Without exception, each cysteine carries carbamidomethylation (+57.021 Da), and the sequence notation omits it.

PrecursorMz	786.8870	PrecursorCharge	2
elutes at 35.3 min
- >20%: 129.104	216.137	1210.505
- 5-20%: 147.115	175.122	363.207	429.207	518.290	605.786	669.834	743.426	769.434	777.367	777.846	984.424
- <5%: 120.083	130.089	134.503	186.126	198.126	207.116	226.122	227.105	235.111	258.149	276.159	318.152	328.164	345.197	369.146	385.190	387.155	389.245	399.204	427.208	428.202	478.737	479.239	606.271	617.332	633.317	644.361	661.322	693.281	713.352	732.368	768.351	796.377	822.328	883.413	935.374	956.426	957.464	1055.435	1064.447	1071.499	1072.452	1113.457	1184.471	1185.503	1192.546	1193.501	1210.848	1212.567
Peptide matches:
  FSKPETSYDELEK - 0.99
Modifications: none
Formula: C70H105N15O26
Theoretical neutral mass: 1571.7355 Da
Precursor mass error: +15.2 ppm
Bonds covered: 10 of 12
From protein: Serine--tRNA ligase (serS, A0AAW8RA39)
Peak labels: 147.115: y1 | 276.159: y2 | 389.245: y3 | 518.290: y4 | 633.317: y5 | 796.377: y6 | 883.413: y7 | 605.786: y10 2+ | 669.834: y11 2+ | 713.352: y12 2+ | 235.111: b2 | 363.207: b3 | 129.104: y1-H2O | 130.089: y1-NH3 | 258.149: y2-H2O | 1192.546: y10-H2O | 661.322: y11-NH3 2+ | 345.197: b3-H2O | 207.116: a2 | 693.281: int PETSYD | 120.083: Imm-F

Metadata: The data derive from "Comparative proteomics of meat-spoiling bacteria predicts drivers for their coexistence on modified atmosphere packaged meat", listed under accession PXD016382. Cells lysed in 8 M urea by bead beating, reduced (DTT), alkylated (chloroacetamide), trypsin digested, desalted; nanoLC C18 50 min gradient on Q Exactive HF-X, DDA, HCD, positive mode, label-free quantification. The sample: material: bacterial cells; medium: meat simulation medium; time: exponential growth phase. enzyme=trypsin. The mass spectrometer used was Q Exactive HF-X, with HCD as the fragmentation method.